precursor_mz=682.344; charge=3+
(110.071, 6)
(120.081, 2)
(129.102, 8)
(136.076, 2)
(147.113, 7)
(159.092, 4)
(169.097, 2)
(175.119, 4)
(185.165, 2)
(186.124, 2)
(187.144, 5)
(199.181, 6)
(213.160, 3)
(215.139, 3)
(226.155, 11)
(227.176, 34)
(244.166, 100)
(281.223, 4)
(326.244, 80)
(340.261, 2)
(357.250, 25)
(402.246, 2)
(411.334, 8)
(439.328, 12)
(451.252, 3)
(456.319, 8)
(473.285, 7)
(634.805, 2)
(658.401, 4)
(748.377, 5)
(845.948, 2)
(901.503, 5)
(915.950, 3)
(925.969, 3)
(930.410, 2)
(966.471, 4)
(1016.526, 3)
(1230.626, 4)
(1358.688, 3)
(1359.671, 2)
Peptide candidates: {"ITSTFHQDVDGWK(cam)AVQR": 0.90}
Calculated mass: 2044.0126 Da
Explained intensity: 17%
Backbone bonds with an ion: 11 of 16
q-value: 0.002
Order not fixed by the main ion series: S3-F5, D8-V9, G11-W12, V15-Q16
Peaks accounted for:
(110.071, 6) immonium H
(120.081, 2) immonium F
(129.102, 8) unassigned
(136.076, 2) unassigned
(147.113, 7) unassigned
(159.092, 4) immonium W
(169.097, 2) unassigned
(175.119, 4) y(1)
(185.165, 2) unassigned
(186.124, 2) unassigned
(187.144, 5) a(2)
(199.181, 6) unassigned
(213.160, 3) unassigned
(215.139, 3) b(2)
(226.155, 11) unassigned
(227.176, 34) unassigned
(244.166, 100) unassigned
(281.223, 4) unassigned
(326.244, 80) unassigned
(340.261, 2) unassigned
(357.250, 25) unassigned
(402.246, 2) y(3)
(411.334, 8) unassigned
(439.328, 12) unassigned
(451.252, 3) y(7)^2
(456.319, 8) unassigned
(473.285, 7) y(4)
(634.805, 2) unassigned
(658.401, 4) y(5)
(748.377, 5) y(12)^2
(845.948, 2) unassigned
(901.503, 5) y(7)
(915.950, 3) y(15)^2
(925.969, 3) unassigned
(930.410, 2) unassigned
(966.471, 4) y(16)^2
(1016.526, 3) y(8)
(1230.626, 4) y(10)
(1358.688, 3) y(11)
(1359.671, 2) unassigned

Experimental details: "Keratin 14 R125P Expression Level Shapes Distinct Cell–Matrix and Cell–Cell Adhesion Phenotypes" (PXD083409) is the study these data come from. Sample source (organism): Homo sapiens. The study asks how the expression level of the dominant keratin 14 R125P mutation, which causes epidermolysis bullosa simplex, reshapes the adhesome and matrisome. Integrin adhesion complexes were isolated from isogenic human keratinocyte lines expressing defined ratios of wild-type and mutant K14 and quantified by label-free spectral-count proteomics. The sample: material: integrin adhesion complexes from keratinocytes; time: 72 h culture; extract: DTBP-crosslinked integrin adhesion complex isolation, in-gel trypsin digestion. Proteolysis: trypsin. Instrument = Q Exactive HF.